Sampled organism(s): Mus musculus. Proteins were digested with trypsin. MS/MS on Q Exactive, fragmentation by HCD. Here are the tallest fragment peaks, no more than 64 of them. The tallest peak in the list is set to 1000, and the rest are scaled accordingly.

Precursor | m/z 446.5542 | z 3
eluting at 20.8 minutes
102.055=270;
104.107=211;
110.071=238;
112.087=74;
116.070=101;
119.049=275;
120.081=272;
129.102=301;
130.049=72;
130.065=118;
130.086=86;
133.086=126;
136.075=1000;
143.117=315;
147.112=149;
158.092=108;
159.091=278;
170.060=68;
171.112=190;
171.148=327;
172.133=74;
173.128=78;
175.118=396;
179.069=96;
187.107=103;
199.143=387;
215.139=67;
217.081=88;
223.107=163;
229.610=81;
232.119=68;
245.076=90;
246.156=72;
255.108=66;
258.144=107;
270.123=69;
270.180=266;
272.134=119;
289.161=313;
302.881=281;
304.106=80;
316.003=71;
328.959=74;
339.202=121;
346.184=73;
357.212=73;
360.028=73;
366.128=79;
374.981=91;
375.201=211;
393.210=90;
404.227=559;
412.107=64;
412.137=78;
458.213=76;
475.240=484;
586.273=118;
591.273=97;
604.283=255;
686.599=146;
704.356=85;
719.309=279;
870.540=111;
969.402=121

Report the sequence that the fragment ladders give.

The precursor ion (m/z 446.5542, charge 3+) has a neutral mass of 1336.641 Da.

y ladder, read from the C-terminal end, beginning with water plus a proton (19.018):
y1 175.118: +156.100 = R
y2 289.161: +114.043 = N
y3 475.240: +186.079 = W
y4 604.283: +129.043 = E
y5 719.309: +115.026 = D
y7 969.402: +250.093 = a gap (could be S + Y, in either order)
Delta mass, final y ion to intact peptide (MH+): 368.25 = residues not identified by this step

b ladder, starting at 1.007 for a proton, read from the N-terminus:
b2 199.143: +198.136 = tentatively V + V
b3 270.180: +71.037 = A

Given the precursor mass, the b ion at 270.180 and the y ion at 969.402 break bonds that are 99.07 apart: V

What the steps support is <gap 198.136>AV<gap 250.093>DEWNR; they leave the rest open.

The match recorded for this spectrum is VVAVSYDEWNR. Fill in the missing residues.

198.136 = VV (calculated 198.137)
250.093 = SY (calculated 250.095)
Whole peptide: calculated 1336.641 Da, measured 1336.641.

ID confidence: near certain
Interpreted peaks: 102.055 [E immonium] | 112.087 [R-NH3 immonium] | 136.075 [Y immonium] | 143.117 [int VA-CO] | 158.092 [y(1)-NH3+] | 159.091 [W immonium] | 171.112 [int VA] | 171.148 [a(2)+] | 175.118 [y(1)+] | 187.107 [int VS] | 199.143 [b(2)+] | 217.081 [int DE-CO] | 229.610 [y(3)-NH3++] | 245.076 [int DE] | 258.144 [int AVS] | 270.180 [b(3)+] | 272.134 [y(2)-NH3+] | 289.161 [y(2)+] | 357.212 [int VAVS] | 366.128 [int SYD] | 458.213 [y(3)-NH3+] | 475.240 [y(3)+] | 586.273 [y(4)-H2O+] | 604.283 [y(4)+] | 719.309 [y(5)+] | 969.402 [y(7)+]